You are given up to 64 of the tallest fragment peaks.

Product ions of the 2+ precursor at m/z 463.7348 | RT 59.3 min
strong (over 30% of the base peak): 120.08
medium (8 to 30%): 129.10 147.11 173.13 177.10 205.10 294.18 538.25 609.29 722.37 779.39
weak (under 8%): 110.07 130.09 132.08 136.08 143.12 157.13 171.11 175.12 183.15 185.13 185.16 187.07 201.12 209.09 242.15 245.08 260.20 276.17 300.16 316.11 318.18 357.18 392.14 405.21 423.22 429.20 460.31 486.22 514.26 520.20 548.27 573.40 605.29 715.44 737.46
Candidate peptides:
#1 FGLADEFK (0.99)
Theoretical neutral mass: 925.4545 Da; Precursor mass error: +0.6 ppm; Explained intensity: 87%; Bond coverage: 7 of 7; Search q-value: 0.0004; Order taken from the database: none
Annotated peaks: y1 at 147.11 | y2 at 294.18 | y3 at 423.22 | y4 at 538.25 | y5 at 609.29 | y6 at 722.37 | y7 at 779.39 | b2 at 205.10 | b3 at 318.18 | y1-H2O at 129.10 | y1-NH3 at 130.09 | y2-H2O at 276.17 | y3-H2O at 405.21 | a2 at 177.10 | int GL-CO at 143.12 | int LA-CO at 157.13 | int GL at 171.11 | int LA at 185.13 | int AD at 187.07 | int GLA at 242.15 | int DE at 245.08 | int LAD at 300.16 | int ADE at 316.11 | int GLAD at 357.18 | int DEF at 392.14 | int LADE at 429.20 | Imm-F at 120.08

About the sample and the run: Digestion protease: trypsin. Which instrument and fragmentation? Orbitrap Exploris 480 and HCD.